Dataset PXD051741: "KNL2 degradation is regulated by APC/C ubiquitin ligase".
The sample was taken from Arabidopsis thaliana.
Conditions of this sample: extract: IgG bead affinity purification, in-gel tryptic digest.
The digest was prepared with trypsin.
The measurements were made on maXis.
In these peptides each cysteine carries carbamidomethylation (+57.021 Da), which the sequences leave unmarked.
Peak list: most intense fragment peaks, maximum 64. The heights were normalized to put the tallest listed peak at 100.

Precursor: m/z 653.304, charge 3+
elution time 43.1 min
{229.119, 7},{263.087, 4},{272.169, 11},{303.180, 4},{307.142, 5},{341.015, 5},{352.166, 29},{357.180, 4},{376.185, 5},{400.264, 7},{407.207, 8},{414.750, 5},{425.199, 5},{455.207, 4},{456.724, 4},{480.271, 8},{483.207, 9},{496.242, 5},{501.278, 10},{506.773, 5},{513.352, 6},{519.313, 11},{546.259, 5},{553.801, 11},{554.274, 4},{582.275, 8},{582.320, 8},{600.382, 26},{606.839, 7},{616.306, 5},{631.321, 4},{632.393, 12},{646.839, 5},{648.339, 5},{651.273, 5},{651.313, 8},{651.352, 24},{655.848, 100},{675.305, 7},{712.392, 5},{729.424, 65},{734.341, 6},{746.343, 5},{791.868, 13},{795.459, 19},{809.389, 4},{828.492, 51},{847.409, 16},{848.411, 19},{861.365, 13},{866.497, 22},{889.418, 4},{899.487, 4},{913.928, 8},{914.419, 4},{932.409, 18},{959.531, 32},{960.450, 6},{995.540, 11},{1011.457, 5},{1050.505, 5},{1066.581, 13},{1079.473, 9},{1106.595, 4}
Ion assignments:
y4: 501.278
y5: 616.306
y7: 889.418
y8: 960.450
y13^2+: 791.868
y14^2+: 848.411
y15^2+: 913.928
b2: 263.087
Ranked matches:
1) MMINEELHASWDQPTR (prob. 90%)
Mods: none
Molecular formula: C83H128N24O27S2
Theoretical neutral mass: 1956.8822 Da
Neutral mass: 1956.890 Da
Likely interfering peptide: DLFADAEQDQR (2+), giving b2 229.119, y2 303.180, b3 376.185, y5 675.305, y6 746.343, y7 861.365, y8 932.409, y9 1079.473